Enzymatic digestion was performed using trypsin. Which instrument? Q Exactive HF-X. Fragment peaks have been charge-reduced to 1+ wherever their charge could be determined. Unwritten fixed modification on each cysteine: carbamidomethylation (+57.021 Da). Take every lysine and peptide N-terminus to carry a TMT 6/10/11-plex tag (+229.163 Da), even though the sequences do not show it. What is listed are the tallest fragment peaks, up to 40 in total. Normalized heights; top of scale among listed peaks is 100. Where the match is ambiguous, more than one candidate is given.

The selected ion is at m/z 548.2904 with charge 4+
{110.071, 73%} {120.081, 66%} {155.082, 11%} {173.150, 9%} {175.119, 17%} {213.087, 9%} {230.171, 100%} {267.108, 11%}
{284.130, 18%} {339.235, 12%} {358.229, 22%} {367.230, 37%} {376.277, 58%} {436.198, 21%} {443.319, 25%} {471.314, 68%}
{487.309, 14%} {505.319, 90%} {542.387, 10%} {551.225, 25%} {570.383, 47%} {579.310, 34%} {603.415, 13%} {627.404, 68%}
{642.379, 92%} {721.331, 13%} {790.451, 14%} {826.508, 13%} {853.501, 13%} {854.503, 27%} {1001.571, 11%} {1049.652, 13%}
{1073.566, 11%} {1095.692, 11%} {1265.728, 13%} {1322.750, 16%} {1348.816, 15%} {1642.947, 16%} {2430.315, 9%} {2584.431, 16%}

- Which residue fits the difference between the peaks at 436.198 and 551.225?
  They sit 115.027 apart, and that matches aspartate (D) (residue mass 115.027).

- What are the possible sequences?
  HPDLKTDGFGIDTCR
Confidence in the match: firm

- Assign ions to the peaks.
  immonium H at 110.071, immonium F at 120.081, y_1 at 175.119, cleaved tag at 230.171, y_4-H2O 2+ at 267.108, a_1 at 339.235, b_1 at 367.230, y_3 at 436.198, y_4 at 551.225, b_3 at 579.310, y_6 at 721.331, b_5 at 1049.652, b_7 at 1265.728, b_8 at 1322.750

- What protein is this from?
  Calpain small subunit 1 (CAPNS1, P04632), residues 131 to 145.

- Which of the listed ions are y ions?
  y1, y3, y4 and y6.

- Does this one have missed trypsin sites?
  Missed after K5; count 1.